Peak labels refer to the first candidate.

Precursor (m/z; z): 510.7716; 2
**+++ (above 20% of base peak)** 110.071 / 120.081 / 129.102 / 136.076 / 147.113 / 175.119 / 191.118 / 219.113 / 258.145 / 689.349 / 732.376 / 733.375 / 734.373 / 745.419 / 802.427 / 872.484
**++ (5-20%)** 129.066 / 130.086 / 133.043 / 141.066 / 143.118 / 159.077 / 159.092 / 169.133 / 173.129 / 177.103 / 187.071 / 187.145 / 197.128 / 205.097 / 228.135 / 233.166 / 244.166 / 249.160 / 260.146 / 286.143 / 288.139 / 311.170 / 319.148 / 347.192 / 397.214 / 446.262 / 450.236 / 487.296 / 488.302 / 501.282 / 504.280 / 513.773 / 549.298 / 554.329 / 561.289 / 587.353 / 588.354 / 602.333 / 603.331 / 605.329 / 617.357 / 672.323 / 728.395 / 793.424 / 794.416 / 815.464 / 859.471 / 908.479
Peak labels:
| m/z | ion |
|---|---|
| 147.11 | y1 +K |
| 347.19 | y3 +AE |
| 446.26 | y4 +V |
| 561.29 | y5 +D |
| 689.35 | y6 +Q |
| 802.43 | y7 +L |
| 219.11 | b2 +AF |
| 129.10 | y1-H2O |
| 130.09 | y1-NH3 |
| 258.15 | y2-H2O |
| 672.32 | y6-NH3 |
| 191.12 | a2 |
| 120.08 | imm F |
Best candidate: AFLQDVAEK (high, 99%)
Monoisotopic mass: 1019.5288 Da | Share of listed intensity explained: 36% | Backbone bonds with an ion: 6 of 8 | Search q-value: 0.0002 | Measured neutral mass: 1019.529 Da

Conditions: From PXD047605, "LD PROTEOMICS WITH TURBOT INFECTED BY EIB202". Organism(s): Scophthalmus maximus. The sample: material: liver lipid droplets; time: 48 hours post-injection; treatment: PBS injection (control). Digested with trypsin. Spectra were recorded on Q Exactive HF using HCD fragmentation.